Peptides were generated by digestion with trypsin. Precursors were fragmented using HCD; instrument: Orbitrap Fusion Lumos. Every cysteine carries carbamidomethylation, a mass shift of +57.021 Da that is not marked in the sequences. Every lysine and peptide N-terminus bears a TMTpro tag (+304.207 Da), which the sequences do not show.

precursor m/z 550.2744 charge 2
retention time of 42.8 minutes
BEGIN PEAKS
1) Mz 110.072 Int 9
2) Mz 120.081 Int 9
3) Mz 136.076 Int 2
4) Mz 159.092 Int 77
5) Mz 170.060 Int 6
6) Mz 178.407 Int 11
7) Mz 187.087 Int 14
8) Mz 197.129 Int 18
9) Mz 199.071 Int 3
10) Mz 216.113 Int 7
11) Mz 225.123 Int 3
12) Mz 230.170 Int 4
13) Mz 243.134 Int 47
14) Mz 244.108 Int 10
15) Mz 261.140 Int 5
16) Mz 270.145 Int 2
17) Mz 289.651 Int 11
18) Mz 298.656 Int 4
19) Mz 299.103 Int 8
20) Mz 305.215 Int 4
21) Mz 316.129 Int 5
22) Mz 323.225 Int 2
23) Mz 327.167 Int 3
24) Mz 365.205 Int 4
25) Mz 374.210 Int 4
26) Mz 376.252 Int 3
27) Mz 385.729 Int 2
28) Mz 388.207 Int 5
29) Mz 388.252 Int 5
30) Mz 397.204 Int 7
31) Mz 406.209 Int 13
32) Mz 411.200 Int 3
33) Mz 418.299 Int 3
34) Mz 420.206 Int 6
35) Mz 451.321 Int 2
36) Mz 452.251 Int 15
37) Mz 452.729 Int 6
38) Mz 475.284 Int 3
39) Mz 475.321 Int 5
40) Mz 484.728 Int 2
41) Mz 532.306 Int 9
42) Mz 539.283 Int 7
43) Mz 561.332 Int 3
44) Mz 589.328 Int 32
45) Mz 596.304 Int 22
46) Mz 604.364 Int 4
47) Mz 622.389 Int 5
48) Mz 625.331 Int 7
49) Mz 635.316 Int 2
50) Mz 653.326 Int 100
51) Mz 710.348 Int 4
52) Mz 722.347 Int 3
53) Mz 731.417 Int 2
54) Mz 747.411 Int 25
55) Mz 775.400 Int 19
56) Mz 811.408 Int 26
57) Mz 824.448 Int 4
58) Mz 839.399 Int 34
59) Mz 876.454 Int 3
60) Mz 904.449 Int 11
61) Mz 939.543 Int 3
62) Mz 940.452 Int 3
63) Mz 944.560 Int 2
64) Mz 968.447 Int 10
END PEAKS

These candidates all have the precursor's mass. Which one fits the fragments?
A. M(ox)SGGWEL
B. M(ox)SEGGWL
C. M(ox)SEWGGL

The answer is A. The number of matched b and y ions is 6 for A, 3 for B and 3 for C.

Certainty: 0.99
Peaks accounted for: {"b1+": 452.251, "b2+": 539.283, "b3+": 596.304, "b4+": 653.326, "b5+": 839.399, "b6+": 968.447, "y2-H2O+": 243.134, "b2-CH4SO+": 475.284, "b3-CH4SO+": 532.306, "b4-CH4SO+": 589.328, "b4-H2O+": 635.316, "b6-CH4SO+": 904.449, "a4+": 625.331, "a5+": 811.408, "a6+": 940.452, "internal GW-CO": 216.113, "internal GW": 244.108, "internal WE": 316.129, "W immonium": 159.092, "cleaved tag": 305.215}